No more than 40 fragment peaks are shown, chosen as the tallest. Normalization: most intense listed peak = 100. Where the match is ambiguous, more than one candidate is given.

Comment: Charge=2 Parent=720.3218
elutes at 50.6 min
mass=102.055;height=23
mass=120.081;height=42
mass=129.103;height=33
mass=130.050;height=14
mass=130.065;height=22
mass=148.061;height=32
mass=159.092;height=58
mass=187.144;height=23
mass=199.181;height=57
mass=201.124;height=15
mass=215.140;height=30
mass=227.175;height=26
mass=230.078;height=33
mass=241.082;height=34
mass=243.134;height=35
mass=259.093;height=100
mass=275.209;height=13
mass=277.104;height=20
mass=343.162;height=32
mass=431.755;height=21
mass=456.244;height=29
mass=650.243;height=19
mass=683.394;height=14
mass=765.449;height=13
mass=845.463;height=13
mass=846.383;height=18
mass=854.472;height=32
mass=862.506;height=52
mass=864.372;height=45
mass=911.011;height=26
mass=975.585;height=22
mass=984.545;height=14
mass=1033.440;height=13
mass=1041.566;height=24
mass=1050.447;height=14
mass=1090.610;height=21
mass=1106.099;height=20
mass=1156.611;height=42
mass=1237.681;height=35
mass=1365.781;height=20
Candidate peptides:
* TIWM[Oxidation]MNAWLEE	55%
* TIWMM[Oxidation]NAWLEE	45%
Observed mass: 1438.629 Da
Assignments (best match):
148.061	y1
277.104	y2
215.140	b2
864.372	b7
1050.447	b8
130.050	y1-H2O
259.093	y2-H2O
1033.440	b8-NH3
187.144	a2
102.055	immonium E
159.092	immonium W

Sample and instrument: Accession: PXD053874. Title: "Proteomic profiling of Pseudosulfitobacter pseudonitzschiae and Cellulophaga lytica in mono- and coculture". The study covers Cellulophaga lytica and Pseudosulfitobacter pseudonitzschiae. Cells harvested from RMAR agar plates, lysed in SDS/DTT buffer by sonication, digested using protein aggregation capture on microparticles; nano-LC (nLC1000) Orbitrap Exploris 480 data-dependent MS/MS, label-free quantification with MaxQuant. Experimental condition: material: cells from agar colonies; medium: RMAR agar (1.2% agar). Digestion enzyme: trypsin. Tandem mass spectra were obtained on Orbitrap Exploris 480 by means of HCD fragmentation.